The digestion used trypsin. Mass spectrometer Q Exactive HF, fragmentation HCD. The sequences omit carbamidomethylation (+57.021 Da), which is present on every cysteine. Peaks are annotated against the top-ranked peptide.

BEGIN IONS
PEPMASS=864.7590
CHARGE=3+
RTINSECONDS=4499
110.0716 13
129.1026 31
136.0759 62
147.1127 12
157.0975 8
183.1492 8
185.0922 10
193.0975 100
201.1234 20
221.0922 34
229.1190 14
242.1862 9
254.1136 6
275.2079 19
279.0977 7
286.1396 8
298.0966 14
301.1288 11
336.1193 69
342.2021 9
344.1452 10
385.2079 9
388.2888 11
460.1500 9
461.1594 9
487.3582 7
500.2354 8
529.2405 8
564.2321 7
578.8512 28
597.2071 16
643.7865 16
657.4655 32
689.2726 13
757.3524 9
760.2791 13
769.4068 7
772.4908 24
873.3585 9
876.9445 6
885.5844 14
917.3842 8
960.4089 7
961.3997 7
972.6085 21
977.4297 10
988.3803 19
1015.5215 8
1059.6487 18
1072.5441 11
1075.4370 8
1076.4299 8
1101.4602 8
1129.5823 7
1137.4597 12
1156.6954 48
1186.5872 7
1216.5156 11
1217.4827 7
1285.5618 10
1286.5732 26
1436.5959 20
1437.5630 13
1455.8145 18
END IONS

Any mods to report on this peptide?
None to report.

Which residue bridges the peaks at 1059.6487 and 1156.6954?
The residue matching the gap of 97.0467 is proline (P), residue mass 97.0528.

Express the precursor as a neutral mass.
2591.255 Da = 3 × (m/z − 1.00728).

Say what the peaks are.
110.07 -> imm(H), 129.10 -> y(1)-H2O, 136.08 -> imm(Y), 147.11 -> y(1), 157.10 -> int PS-CO, 185.09 -> int PS, 193.10 -> a(2), 201.12 -> int SL, 221.09 -> b(2), 242.19 -> int IK, 275.21 -> y(2), 279.10 -> int YD, 286.14 -> int LDG, 298.10 -> int HC, 301.13 -> int YH, 336.12 -> b(3), 344.15 -> int DID, 385.21 -> int PSSL, 388.29 -> y(3), 460.15 -> int CPSD, 461.16 -> int YHC, 487.36 -> y(4), 500.24 -> int PSSLD, 529.24 -> int DLYH, 564.23 -> b(5), 578.85 -> y(11)++, 657.47 -> y(6), 772.49 -> y(7), 876.94 -> y(16)++, 885.58 -> y(8), 972.61 -> y(9), 977.43 -> b(8), 1059.65 -> y(10), 1072.54 -> y(19)++, 1137.46 -> b(9), 1156.70 -> y(11), 1186.59 -> y(21)++, 1216.52 -> b(10)-H2O, 1436.60 -> b(12), 1455.81 -> y(14)

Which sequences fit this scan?
GYDIDLYHCPSDPSSLDGLVIKK (99%)
Probably mixed in: IDLTPIDGDVMDMHR (2+), giving 229.12 -> b(2), 342.20 -> b(3), 960.41 -> y(8), 1075.44 -> y(9), 1285.56 -> y(11)